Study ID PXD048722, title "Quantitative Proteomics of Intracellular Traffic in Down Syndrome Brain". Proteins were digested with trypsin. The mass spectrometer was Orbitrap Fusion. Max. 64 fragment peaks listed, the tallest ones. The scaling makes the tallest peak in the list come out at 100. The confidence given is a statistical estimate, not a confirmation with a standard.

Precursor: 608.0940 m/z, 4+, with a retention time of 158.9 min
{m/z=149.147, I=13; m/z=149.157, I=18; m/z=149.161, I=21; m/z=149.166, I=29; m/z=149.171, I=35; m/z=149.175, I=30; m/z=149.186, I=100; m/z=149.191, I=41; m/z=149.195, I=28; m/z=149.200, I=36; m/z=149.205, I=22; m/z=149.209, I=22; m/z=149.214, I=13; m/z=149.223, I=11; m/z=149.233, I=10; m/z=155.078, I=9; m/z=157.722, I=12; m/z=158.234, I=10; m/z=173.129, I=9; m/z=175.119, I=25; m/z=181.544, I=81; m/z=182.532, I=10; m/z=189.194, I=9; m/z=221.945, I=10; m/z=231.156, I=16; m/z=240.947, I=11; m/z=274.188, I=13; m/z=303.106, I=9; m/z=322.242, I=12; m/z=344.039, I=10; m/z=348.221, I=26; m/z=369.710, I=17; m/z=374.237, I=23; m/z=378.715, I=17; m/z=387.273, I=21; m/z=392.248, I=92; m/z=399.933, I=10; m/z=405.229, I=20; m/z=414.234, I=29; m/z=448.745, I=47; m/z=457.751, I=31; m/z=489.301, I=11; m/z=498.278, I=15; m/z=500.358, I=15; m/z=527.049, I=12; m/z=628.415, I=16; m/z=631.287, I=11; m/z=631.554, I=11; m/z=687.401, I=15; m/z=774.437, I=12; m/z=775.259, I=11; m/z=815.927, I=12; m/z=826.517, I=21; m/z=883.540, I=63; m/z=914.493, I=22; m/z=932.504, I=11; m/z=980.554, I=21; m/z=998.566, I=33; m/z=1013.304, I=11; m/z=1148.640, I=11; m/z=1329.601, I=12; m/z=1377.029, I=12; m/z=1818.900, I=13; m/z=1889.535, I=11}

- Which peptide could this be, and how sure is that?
  (tmtpro)-SPPTSASVSTVIDGPTQILVR (confidence 0.99)

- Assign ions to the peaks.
  392.25 → b1
883.54 → y8
998.57 → y9
175.12 → y1
914.49 → b7-18
387.27 → y3
826.52 → y7
980.55 → y9-18
628.42 → y5
687.40 → b4
500.36 → y4
274.19 → y2
774.44 → b5
932.50 → b7
489.30 → b2

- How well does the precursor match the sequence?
  Computed m/z 608.0947, giving -1.2 ppm error.

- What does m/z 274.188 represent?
  The signal at m/z 274.188 is annotated y2: the last 2 residues (VR), charge 1+.

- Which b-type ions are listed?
  b1, b2, b4, b5 and b7.